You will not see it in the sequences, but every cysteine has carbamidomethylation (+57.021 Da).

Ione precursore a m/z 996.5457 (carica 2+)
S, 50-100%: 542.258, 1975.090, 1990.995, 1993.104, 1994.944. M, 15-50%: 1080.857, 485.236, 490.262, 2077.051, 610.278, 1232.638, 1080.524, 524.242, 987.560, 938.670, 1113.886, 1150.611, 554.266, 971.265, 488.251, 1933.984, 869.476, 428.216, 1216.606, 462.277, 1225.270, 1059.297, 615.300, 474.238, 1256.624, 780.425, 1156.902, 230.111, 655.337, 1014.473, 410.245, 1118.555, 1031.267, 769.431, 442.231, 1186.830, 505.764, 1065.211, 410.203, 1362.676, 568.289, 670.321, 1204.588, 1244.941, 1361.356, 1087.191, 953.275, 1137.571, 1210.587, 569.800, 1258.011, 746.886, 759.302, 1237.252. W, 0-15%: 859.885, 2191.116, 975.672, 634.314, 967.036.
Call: QDVVNAVRQLTLLGGPTPN
Estimated probability: 0.65
Fragment matches:
| m/z | ion |
|---|---|
| 230.111 | y2+ |
| 410.203 | y4-H2O+ |
| 428.216 | y4+ |
| 442.231 | b4+ |
| 485.236 | y5+ |
| 505.764 | b9++ |
| 524.242 | y6-H2O+ |
| 542.258 | y6+ |
| 610.278 | b6-NH3+ |
| 655.337 | y7+ |
| 869.476 | y9+ |
| 987.560 | parent-H2O++ |

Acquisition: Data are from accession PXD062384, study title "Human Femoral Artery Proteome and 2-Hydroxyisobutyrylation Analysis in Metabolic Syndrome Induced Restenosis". The biological material was derived from Homo sapiens. The study examines how metabolic syndrome relates to restenosis after stenting in peripheral arterial disease, profiling the proteome and lysine 2-hydroxyisobutyrylation (Khib) in human femoral artery tissue. Whole-proteome and Khib-modified peptide analyses were performed on restenotic vessels from patients with and without metabolic syndrome. Peptides were produced with trypsin as the protease. Source instrument: timsTOF Pro. These are deconvoluted peaks, so an ion of higher charge, the precursor included, can appear at its 1+ m/z.